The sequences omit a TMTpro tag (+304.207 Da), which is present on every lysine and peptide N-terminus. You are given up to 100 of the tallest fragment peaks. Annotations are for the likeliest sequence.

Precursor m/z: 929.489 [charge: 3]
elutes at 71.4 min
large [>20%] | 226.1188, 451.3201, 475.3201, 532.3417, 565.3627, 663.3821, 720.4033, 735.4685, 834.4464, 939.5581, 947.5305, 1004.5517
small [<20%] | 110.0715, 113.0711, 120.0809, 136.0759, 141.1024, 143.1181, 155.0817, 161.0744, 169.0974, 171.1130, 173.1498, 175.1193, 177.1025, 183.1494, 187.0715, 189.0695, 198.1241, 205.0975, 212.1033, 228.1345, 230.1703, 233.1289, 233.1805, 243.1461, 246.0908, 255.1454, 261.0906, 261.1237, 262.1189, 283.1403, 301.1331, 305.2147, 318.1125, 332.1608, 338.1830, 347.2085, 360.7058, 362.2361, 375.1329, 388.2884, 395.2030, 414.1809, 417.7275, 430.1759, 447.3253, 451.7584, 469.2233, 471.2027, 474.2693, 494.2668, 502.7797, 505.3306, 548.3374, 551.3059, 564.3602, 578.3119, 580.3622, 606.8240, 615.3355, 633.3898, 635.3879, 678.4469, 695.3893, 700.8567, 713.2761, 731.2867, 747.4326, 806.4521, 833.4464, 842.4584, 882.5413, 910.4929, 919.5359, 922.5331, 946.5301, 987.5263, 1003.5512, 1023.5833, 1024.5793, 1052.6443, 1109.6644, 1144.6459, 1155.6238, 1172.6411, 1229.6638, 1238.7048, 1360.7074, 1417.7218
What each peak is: 120.0809 [F immonium] | 141.1024 [int(PA-CO)] | 143.1181 [int(IG-CO)] | 155.0817 [int(GP)] | 161.0744 [int(GM-CO)] | 169.0974 [int(PA)] | 171.1130 [int(IG)] | 177.1025 [int(GF-CO)] | 187.0715 [int(EG)] | 189.0695 [int(GM)] | 205.0975 [int(GF)] | 226.1188 [int(GPA)] | 228.1345 [int(NI)] | 246.0908 [int(GMG)] | 261.0906 [int(ME)] | 262.1189 [int(GFG)] | 283.1403 [int(GPAG)] | 305.2147 [tag ion] | 318.1125 [int(GME)] | 362.2361 [b1] | 375.1329 [int(GMEG)] | 414.1809 [int(PAGMG)] | 447.3253 [a2] | 451.3201 [y1] | 475.3201 [b2] | 532.3417 [b3] | 548.3374 [y2-NH3] | 565.3627 [y2] | 635.3879 [a4] | 663.3821 [b4] | 678.4469 [y3] | 720.4033 [b5] | 735.4685 [y4] | 806.4521 [a6] | 834.4464 [b6] | 882.5413 [y5] | 919.5359 [a7] | 922.5331 [y6-NH3] | 939.5581 [y6] | 947.5305 [b7] | 987.5263 [b8-NH3] | 1004.5517 [b8] | 1052.6443 [y7] | 1109.6644 [y8] | 1144.6459 [a10] | 1155.6238 [b10-NH3] | 1172.6411 [b10] | 1229.6638 [b11] | 1238.7048 [y9] | 1360.7074 [b12] | 1417.7218 [b13]
Best match: GIGMGNIGPAGMGMEGIGFGINK (almost certain)
Mods: only the fixed ones | Formula: C109[13C]14H202N28[15N]4O34S3 | Calculated mass: 2785.4574 Da | Matched intensity: 76% | Bond coverage: 21 of 22 | Measured neutral mass: 2785.445 Da | Residues whose order the peaks leave open: P9-A10

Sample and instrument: Species: Homo sapiens. The sample: strain: LNCaP; material: nuclear lysate. The protein sample was treated with trypsin for digestion. Fragmentation by HCD; spectra measured on Orbitrap Exploris 480.